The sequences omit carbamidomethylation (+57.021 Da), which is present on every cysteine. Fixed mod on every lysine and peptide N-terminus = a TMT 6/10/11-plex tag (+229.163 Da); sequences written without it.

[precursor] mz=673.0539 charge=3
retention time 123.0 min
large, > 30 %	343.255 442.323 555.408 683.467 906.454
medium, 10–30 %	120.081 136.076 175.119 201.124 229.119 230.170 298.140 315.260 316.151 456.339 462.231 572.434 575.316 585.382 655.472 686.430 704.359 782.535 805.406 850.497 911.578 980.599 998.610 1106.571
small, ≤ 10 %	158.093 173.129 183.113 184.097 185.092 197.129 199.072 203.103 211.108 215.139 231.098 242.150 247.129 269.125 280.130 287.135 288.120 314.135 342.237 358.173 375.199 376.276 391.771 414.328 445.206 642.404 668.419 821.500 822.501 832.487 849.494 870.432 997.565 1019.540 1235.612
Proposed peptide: LVLQVESLTTELSAER
Chance of being right: 0.99
Modified residues: only the fixed ones
Elemental formula: C85[13C]4H154N21[15N]O30
Precursor mass error: +4.6 ppm
Bond coverage: 14 of 15
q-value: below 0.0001
Measured neutral mass: 2016.140 Da
Order not fixed by the main ion series: A14-E15
Peak identities: 175.12 y1, 375.20 y3, 462.23 y4, 575.32 y5, 704.36 y6, 805.41 y7, 906.45 y8, 1019.54 y9, 1106.57 y10, 1235.61 y11, 343.26 b1, 442.32 b2, 555.41 b3, 683.47 b4, 782.54 b5, 911.58 b6, 998.61 b7, 158.09 y1-NH3, 287.14 y2-NH3, 358.17 y3-NH3, 445.21 y4-NH3, 980.60 b7-H2O, 315.26 a1, 414.33 a2, 655.47 a4, 173.13 SL-CO internal, 183.11 SL-H2O internal, 185.09 TT-H2O internal, 197.13 LT-H2O internal, 201.12 SL internal, 203.10 TT internal, 211.11 VE-H2O internal, 215.14 LT internal, 229.12 VE internal, 231.10 TE internal, 242.15 LQ internal, 288.12 SAE internal, 298.14 VES-H2O internal, 316.15 VES internal, 230.17 tag ion

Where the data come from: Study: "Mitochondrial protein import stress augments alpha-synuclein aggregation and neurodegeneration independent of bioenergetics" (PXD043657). The sample originates from Mus musculus. Sample details: material: spinal cord, Triton X-100 insoluble fraction; extract: 0.5% Triton X-100 insoluble fraction. The peptides result from digestion with trypsin. The measurements were made on Orbitrap Fusion Lumos.